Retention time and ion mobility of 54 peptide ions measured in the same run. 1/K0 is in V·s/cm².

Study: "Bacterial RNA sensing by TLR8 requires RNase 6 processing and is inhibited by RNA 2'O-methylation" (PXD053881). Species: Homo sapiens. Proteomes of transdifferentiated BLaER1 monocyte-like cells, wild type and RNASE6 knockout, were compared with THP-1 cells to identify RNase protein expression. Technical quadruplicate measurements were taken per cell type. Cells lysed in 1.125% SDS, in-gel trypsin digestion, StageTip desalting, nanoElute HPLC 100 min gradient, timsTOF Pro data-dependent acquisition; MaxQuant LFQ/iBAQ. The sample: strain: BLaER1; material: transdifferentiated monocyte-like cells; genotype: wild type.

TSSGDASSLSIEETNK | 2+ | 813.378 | 24.4 min | 1.025
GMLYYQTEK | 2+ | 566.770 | 28.5 min | 0.895
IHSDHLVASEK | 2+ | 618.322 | 6.7 min | 0.949
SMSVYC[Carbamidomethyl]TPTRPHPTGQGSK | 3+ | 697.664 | 16.0 min | 0.865
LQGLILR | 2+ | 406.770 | 42.7 min | 0.763
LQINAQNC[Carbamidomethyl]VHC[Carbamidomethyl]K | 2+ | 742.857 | 16.8 min | 1.040
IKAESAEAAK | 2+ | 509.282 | 2.8 min | 0.828
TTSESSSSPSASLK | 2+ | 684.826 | 9.3 min | 0.932
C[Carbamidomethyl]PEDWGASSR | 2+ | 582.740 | 15.8 min | 0.863
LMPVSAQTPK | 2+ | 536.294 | 24.3 min | 0.876
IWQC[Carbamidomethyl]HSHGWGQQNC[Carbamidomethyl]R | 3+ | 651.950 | 14.0 min | 0.845
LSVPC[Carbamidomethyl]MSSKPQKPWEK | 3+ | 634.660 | 39.3 min | 0.891
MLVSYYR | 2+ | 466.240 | 34.3 min | 0.816
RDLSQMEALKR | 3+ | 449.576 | 18.4 min | 0.752
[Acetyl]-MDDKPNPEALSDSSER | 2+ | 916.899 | 39.9 min | 1.111
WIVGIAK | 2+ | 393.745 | 47.6 min | 0.742
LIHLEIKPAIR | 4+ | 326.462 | 44.6 min | 0.708
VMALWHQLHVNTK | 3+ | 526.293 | 46.6 min | 0.832
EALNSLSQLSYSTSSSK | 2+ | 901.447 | 53.5 min | 1.101
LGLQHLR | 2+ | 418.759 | 15.4 min | 0.791
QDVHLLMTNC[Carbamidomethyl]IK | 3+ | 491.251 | 44.9 min | 0.783
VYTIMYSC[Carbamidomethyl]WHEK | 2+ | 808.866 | 49.6 min | 1.080
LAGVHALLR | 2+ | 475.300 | 29.6 min | 0.854
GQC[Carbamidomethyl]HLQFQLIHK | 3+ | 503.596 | 34.5 min | 0.763
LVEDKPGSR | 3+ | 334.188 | 5.5 min | 0.700
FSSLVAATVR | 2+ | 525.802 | 42.0 min | 0.878
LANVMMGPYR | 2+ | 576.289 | 45.3 min | 0.874
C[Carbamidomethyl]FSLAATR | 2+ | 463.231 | 28.4 min | 0.808
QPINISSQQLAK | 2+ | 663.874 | 35.2 min | 0.947
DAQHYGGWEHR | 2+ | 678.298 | 10.6 min | 0.935
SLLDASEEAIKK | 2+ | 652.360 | 42.2 min | 0.973
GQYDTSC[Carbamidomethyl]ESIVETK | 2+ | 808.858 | 30.2 min | 1.042
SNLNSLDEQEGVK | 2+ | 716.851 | 25.1 min | 0.971
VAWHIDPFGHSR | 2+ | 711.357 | 48.3 min | 0.994
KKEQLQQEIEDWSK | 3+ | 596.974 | 42.2 min | 0.826
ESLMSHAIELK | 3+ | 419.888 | 45.0 min | 0.769
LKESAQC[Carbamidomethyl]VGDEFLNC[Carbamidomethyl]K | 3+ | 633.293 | 43.6 min | 0.844
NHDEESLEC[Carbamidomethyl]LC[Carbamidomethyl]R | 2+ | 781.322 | 25.7 min | 0.990
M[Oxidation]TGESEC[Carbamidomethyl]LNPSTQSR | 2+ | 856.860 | 14.5 min | 1.029
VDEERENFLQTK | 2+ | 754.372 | 25.0 min | 1.013
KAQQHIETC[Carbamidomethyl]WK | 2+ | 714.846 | 9.1 min | 0.977
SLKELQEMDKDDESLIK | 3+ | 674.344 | 50.9 min | 0.899
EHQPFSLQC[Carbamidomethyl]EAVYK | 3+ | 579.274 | 44.1 min | 0.777
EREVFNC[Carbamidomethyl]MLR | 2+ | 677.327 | 36.3 min | 0.939
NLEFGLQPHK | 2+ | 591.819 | 35.5 min | 0.923
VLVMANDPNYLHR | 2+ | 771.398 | 42.6 min | 1.080
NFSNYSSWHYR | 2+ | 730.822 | 38.3 min | 0.993
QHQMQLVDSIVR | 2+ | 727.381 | 44.3 min | 0.987
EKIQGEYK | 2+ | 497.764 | 6.2 min | 0.814
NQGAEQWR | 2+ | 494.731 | 9.5 min | 0.807
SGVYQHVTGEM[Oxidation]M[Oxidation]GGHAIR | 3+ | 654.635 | 14.1 min | 0.911
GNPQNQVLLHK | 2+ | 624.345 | 13.0 min | 0.912
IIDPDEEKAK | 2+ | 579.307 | 9.1 min | 0.909
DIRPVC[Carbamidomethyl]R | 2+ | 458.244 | 8.1 min | 0.761